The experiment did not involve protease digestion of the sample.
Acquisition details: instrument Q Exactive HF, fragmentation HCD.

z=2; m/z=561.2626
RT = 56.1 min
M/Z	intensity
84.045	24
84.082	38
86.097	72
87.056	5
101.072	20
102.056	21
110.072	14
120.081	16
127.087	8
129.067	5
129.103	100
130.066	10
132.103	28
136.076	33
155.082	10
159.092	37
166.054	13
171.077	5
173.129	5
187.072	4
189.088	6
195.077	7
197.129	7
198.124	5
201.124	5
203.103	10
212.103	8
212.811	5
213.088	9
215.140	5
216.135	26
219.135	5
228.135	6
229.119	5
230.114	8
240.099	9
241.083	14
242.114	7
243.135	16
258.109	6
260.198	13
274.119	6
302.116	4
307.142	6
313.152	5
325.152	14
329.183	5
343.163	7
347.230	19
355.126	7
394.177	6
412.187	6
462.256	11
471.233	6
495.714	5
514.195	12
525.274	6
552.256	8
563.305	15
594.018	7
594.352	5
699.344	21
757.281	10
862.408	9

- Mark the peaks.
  {"84.045": "immonium E-H2O", "84.082": "immonium K-NH3", "86.097": "immonium L/I", "101.072": "a1+", "102.056": "immonium E", "132.103": "y1+", "159.092": "immonium W", "230.114": "a2+", "240.099": "b2-H2O+", "241.083": "b2-NH3+", "258.109": "b2+", "260.198": "y2+", "347.230": "y3+", "355.126": "b3-H2O+", "462.256": "y4+", "495.714": "b8++", "552.256": "parent-H2O++", "563.305": "y5+", "757.281": "b6-H2O+"}

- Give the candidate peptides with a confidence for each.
  QEDWTDSKL [very high]

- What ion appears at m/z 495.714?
  Peak at m/z 495.714, assigned b8++: the first 8 residues (QEDWTDSK), charge 2+.

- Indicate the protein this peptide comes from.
  Intermembrane lipid transfer protein VPS13C (VPS13C, Q709C8), residues 1920 to 1928.

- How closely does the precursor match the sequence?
  We calculate m/z 561.2591, so the error is +6.2 ppm.

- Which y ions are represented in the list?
  y1, y2, y3, y4 and y5.